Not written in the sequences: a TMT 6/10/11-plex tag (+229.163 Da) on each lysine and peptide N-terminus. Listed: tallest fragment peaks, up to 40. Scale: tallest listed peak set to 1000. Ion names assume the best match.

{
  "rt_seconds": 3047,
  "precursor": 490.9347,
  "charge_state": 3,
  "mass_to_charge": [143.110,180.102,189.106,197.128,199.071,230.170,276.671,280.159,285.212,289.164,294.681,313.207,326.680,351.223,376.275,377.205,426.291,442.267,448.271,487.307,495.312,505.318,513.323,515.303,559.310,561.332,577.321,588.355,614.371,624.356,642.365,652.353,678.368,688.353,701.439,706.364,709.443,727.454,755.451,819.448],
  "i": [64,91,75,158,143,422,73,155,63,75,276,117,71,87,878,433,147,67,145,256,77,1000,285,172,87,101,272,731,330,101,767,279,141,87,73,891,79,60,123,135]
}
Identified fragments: 376.275 (y1 +K); 505.318 (y2 +E); 652.353 (y3 +M(ox)); 326.680 (y3^2+); 377.205 (b1 +M(ox)); 577.321 (b3 +LS); 706.364 (b4 +E); 819.448 (b5 +I); 487.307 (y2-H2O); 588.355 (y3-CH4SO); 294.681 (y3-CH4SO^2+); 701.439 (y4-CH4SO); 426.291 (b2-CH4SO); 513.323 (b3-CH4SO); 559.310 (b3-H2O); 642.365 (b4-CH4SO); 688.353 (b4-H2O); 755.451 (b5-CH4SO); 678.368 (a4); 230.170 (whole tag)
Candidate peptides:
- M(ox)LSEIM(ox)EK - 99%
Share of listed intensity explained: 77%
Neutral mass: 1469.782 Da
Residues the ladder does not order: L2-S3

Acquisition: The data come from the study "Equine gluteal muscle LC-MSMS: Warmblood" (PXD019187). The sample comes from Equus caballus. The study asks which molecular changes drive myofibrillar myopathy (MFM) in Warmblood horses. Gluteus medius biopsies from 5 MFM and 4 control Warmblood horses were profiled by TMT10 quantitative proteomics alongside a separate mRNA-seq dataset. Snap-frozen gluteal muscle in RIPA buffer; FASP trypsin digest; C18 desalting; TMT10 labelling, pooled; OFFGEL fractionation into 12 fractions; EASY-nLC 1200 C18 nano-LC; Q Exactive HF-X, top 20 HCD. Sample details: strain: Warmblood; material: gluteus medius muscle; mixed groups: myofibrillar myopathy and control horses in one TMT10 set; extract: RIPA buffer protein extract, tryptic peptides. Enzyme used for proteolysis: trypsin.